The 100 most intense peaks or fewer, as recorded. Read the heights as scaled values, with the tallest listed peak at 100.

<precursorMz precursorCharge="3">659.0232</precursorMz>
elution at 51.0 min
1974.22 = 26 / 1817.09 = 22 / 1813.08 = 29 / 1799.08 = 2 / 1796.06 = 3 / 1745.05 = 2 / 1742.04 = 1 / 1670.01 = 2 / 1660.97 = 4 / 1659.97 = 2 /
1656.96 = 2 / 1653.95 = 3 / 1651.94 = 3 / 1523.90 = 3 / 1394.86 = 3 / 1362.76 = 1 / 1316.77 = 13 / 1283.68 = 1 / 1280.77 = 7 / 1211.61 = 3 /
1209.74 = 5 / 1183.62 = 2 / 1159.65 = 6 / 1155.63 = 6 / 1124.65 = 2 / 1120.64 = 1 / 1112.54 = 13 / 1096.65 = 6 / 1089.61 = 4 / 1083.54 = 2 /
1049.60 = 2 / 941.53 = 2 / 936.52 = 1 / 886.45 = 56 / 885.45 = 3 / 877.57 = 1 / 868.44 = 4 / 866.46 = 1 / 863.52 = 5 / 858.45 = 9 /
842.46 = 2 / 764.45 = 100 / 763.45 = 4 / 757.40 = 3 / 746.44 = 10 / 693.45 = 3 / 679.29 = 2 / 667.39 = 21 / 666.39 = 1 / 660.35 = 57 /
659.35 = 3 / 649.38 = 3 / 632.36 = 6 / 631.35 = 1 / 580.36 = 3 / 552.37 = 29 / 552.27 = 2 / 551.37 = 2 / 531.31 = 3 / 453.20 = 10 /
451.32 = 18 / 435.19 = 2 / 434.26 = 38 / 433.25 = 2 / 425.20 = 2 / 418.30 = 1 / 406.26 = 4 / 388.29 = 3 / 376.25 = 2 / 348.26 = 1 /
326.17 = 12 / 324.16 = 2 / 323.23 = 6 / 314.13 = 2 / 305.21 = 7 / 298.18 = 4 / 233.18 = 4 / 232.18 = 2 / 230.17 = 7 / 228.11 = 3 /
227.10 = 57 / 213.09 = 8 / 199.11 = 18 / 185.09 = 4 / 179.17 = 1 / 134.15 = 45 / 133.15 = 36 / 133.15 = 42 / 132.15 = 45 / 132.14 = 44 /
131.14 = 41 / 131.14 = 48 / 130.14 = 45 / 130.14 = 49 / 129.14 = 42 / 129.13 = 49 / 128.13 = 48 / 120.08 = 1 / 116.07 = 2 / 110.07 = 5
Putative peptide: (+304.21)-EPEPEPEVPDTK(+304.21)
How sure: very high
Elemental formula: C75[13C]14H141N15[15N]4O30
Calculated mass: 1974.0443 Da
Precursor mass error: +1.8 ppm
Share of listed intensity explained: 77%
Bond coverage: 9 of 11
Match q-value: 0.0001
From protein: Small ribosomal subunit protein uS5m (Mrps5, D3ZYT2)
Neutral mass: 1974.048 Da
Order not shown by the fragments: E3-P4, P6-E7
Peak assignments:
m/z 451.32: y1
m/z 552.37: y2
m/z 667.39: y3
m/z 764.45: y4
m/z 863.52: y5
m/z 1089.61: y7
m/z 434.26: b1
m/z 531.31: b2
m/z 757.40: b4
m/z 886.45: b5
m/z 1112.54: b7
m/z 1211.61: b8
m/z 649.38: y3-H2O
m/z 746.44: y4-H2O
m/z 868.44: b5-H2O
m/z 406.26: a1
m/z 632.36: a3
m/z 858.45: a5
m/z 1183.62: a8
m/z 185.09: int(PD-CO)
m/z 199.11: int(PE-CO)
m/z 213.09: int(PD)
m/z 227.10: int(PE)
m/z 314.13: int(PDT)
m/z 324.16: int(PEP)
m/z 326.17: int(PEV)
m/z 453.20: int(PEPE)
m/z 552.27: int(PEPEV)
m/z 679.29: int(PEPEPE)
m/z 305.21: intact tag
m/z 128.13: reporter ion
m/z 129.13: reporter ion
m/z 129.14: reporter ion
m/z 130.14: reporter ion
m/z 130.14: reporter ion
m/z 131.14: reporter ion
m/z 131.14: reporter ion
m/z 132.14: reporter ion
m/z 132.15: reporter ion
m/z 133.15: reporter ion
m/z 133.15: reporter ion
m/z 134.15: reporter ion
m/z 228.11: int(PE) M+1

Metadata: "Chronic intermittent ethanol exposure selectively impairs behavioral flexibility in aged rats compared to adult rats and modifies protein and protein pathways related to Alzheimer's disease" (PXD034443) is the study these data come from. The sample is from Rattus norvegicus. Experimental condition: material: hippocampus; time: aged (70 weeks old at start); tmt mix: ethanol gavage and water gavage rats; fraction: 3. The proteins underwent trypsin digestion. Instrument for these spectra: Q Exactive HF.